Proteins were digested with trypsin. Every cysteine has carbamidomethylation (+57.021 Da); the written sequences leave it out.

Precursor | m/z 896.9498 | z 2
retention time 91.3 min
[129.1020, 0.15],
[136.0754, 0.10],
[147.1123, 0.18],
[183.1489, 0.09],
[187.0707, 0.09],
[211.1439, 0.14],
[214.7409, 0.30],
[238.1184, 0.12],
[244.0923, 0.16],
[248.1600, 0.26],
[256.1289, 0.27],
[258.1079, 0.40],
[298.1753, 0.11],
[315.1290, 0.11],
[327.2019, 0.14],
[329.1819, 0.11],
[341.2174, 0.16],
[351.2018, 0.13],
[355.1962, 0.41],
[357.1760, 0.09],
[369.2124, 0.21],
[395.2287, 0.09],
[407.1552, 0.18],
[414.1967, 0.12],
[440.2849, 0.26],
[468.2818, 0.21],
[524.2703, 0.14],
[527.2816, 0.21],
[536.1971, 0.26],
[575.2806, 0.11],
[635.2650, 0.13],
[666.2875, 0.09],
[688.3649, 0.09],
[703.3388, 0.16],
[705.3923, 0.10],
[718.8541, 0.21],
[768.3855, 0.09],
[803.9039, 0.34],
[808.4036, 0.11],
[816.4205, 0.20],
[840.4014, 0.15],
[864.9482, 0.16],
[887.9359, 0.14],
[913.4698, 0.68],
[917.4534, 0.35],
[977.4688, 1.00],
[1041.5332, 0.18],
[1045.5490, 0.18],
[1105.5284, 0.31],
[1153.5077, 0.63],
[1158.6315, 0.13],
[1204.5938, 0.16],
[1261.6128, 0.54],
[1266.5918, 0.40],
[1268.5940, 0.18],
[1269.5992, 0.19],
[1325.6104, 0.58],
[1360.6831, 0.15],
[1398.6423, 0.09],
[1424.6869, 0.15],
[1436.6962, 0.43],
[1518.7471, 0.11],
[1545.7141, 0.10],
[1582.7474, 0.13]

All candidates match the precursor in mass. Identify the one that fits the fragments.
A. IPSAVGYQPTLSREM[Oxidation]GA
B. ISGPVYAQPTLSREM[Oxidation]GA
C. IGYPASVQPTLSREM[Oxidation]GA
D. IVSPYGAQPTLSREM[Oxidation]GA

The peptide is IPSAVGYQPTLSREM[Oxidation]GA (A).

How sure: firm
Ions assigned:
ion	m/z
immonium Y	136.08
a2	183.15
b2	211.14
internal-PSA-H2O	238.12
internal-PSA	256.13
b3	298.18
a4	341.22
b4-H2O	351.20
internal-PSAV	355.20
b4	369.21
a5	440.28
b5	468.28
internal-PSAVGY	575.28
y6	666.29
b7	688.36
y16-CH4SO 2+	808.40
b8	816.42
y16 2+	840.40
prec-CH4SO 2+	864.95
prec-H2O 2+	887.94
b9	913.47
y9	977.47
y10-CH4SO	1041.53
y10	1105.53
y11-CH4SO	1204.59
y12-CH4SO	1261.61
y11	1268.59
y11 isotope	1269.60
y12	1325.61
y13-CH4SO	1360.68
y13	1424.69
y15-CH4SO	1518.75
y15	1582.75